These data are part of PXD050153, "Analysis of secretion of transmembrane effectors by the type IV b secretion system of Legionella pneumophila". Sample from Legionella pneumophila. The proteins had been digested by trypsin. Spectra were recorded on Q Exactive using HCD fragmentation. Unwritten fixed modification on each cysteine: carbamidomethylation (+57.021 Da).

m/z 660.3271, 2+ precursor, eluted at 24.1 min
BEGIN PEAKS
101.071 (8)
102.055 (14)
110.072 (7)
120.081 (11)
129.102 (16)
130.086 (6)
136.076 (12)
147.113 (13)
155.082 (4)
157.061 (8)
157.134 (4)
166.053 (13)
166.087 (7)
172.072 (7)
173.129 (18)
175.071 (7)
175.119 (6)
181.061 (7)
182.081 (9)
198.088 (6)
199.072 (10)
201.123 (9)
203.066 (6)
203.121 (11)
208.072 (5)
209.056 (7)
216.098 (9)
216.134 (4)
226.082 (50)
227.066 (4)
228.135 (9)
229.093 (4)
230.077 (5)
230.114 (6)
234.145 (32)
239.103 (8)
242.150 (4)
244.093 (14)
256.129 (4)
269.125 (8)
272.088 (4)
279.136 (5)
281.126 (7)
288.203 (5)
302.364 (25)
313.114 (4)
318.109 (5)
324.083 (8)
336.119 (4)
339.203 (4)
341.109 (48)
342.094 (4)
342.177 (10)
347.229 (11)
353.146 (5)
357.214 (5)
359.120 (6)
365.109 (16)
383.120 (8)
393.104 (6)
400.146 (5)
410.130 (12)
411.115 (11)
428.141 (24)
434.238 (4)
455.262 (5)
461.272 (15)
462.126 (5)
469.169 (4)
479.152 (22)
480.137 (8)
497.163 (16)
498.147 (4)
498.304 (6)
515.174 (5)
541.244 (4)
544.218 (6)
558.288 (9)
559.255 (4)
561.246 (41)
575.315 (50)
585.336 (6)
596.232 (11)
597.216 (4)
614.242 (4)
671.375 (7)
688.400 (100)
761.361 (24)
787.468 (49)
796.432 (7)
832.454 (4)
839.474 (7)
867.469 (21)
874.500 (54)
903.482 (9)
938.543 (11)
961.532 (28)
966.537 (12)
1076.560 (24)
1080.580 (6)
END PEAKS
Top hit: ENDSSVLNNLSK
Chance of being right: 99%
Modified residues: none
Elemental formula: C53H90N16O23
Mass error: +2.4 ppm
Matched intensity: 55%
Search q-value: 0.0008
From protein: DUF853 family protein (JBJ86_06620, A0AAN5PG68)
Protein positions: 481-492
Protein's organism: Legionella pneumophila
Measured neutral mass: 1318.640 Da
What each peak is: 102.055: a1; 129.102: y1-H2O; 130.086: y1-NH3; 147.113: y1; 157.061: internal SS-H2O; 173.129: internal LS-CO; 175.071: internal SS; 201.123: internal LS; 203.066: internal DS; 216.098: a2; 216.134: y2-H2O; 226.082: b2-H2O; 227.066: b2-NH3; 228.135: internal LN; 229.093: internal NN; 230.077: internal ND; 234.145: y2; 244.093: b2; 341.109: b3-H2O; 342.094: b3-NH3; 342.177: internal LNN; 347.229: y3; 359.120: b3; 428.141: b4-H2O; 455.262: internal LNNL; 461.272: y4; 515.174: b5-H2O; 558.288: y5-NH3; 575.315: y5; 614.242: b6-H2O; 671.375: y6-NH3; 688.400: y6; 787.468: y7; 874.500: y8; 961.532: y9; 1076.560: y10